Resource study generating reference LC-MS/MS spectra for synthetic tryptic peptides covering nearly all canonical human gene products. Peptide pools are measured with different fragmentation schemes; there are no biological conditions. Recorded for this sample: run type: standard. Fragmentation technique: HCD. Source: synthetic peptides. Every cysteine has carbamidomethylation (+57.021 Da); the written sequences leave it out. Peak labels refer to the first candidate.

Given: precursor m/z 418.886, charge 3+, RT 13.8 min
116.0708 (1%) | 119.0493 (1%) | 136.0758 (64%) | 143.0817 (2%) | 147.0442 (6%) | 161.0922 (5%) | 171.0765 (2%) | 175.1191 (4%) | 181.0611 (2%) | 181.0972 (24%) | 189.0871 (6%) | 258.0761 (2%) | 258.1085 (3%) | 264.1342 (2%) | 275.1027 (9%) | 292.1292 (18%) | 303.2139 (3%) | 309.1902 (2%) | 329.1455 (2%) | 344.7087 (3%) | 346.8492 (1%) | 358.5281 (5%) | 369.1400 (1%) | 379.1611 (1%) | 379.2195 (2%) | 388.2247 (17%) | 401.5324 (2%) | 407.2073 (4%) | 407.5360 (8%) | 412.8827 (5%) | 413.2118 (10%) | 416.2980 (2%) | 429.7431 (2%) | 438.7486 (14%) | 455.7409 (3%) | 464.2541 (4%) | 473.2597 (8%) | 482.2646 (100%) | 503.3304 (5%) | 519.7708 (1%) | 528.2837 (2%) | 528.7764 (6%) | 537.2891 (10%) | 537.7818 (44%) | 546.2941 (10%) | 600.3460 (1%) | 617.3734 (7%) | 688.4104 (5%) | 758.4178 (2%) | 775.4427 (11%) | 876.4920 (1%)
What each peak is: y1 at 175.1191; y2 at 303.2139; y3 at 416.2980; y4 at 503.3304; y5 at 617.3734; y5^2 at 309.1902; y6 at 688.4104; y6^2 at 344.7087; y7 at 775.4427; y7^2 at 388.2247; y8 at 876.4920; y8^2 at 438.7486; y9^2 at 482.2646; y10^2 at 546.2941; b2 at 292.1292; b3 at 379.1611; y5-NH3 at 600.3460; y7-NH3 at 758.4178; y7-H2O^2 at 379.2195; y8-H2O^2 at 429.7431; y9-H2O^2 at 473.2597; y10-H2O^2 at 537.2891; y10-NH3^2 at 537.7818; b2-NH3 at 275.1027; a2 at 264.1342; parent-H2O^3 at 412.8827; parent-NH3^3 at 413.2118; int(ST-CO) at 161.0922; int(ST-H2O) at 171.0765; int(ST) at 189.0871; immonium Y at 136.0758
Interpretation: YQSTSANSLKR
ID confidence: high
Share of listed intensity explained: 82%
Bonds covered: 10 of 10
Stretches of unproven order: none